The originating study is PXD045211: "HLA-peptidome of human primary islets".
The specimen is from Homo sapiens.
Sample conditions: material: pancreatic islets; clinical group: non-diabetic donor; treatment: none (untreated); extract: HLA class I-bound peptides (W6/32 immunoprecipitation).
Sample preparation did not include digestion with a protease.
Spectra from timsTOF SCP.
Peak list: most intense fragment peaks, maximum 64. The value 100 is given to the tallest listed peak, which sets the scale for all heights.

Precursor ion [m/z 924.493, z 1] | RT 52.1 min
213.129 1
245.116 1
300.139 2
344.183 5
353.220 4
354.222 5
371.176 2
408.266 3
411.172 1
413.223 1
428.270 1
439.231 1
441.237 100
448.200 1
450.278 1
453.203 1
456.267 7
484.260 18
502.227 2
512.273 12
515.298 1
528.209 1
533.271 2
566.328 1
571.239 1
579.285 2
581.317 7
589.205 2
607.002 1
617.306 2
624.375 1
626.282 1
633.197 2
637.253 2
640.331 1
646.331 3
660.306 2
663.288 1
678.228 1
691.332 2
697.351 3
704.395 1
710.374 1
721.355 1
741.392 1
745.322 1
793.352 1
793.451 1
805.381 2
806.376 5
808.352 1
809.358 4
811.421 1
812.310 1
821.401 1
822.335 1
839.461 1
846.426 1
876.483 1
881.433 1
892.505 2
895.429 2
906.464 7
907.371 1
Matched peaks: 344.183 y3 +PEV, 441.237 y4 +P, 512.273 y5 +A, 793.451 y8 +PAL, 300.139 b3 +MPA, 413.223 b4 +L, 484.260 b5 +A, 581.317 b6 +P, 456.267 a5, 353.220 internal-PALA, 450.278 internal-PALAP
Leading candidate: MPALAPPEV (99%)
Elemental formula: C42H69N9O12S; Monoisotopic mass: 923.4786 Da; Intensity explained: 63%; Bonds covered: 5 of 8; Precursor neutral mass: 923.486 Da; Order taken from the database: P2-A3, P7-V9